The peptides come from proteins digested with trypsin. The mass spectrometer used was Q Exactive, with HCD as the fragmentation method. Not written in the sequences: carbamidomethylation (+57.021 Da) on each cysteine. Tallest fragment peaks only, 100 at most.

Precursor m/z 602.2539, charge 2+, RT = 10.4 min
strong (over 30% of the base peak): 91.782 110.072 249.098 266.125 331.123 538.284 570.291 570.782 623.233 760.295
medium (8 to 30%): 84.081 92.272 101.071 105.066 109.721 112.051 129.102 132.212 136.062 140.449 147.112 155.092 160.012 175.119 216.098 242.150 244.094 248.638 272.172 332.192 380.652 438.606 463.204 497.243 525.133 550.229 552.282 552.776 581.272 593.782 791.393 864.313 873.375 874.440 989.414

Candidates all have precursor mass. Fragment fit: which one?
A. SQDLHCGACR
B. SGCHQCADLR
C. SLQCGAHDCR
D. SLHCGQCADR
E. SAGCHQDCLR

A, i.e. SQDLHCGACR. b and y ions matched in the spectrum: 9 for A, 1 for B, 1 for C, 1 for D and 2 for E.

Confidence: firm
Peak annotations:
| m/z | ion |
|---|---|
| 110.072 | Imm-H |
| 331.123 | b(3)+ |
| 623.233 | y(5)+ |
| 760.295 | y(6)+ |
| 216.098 | b(2)+ |
| 175.119 | y(1)+ |
| 463.204 | y(4)+ |
| 101.071 | Imm-Q |
| 581.272 | b(5)+ |
| 380.652 | y(6)++ |
| 873.375 | y(7)+ |
| 550.229 | y(9)-NH3++ |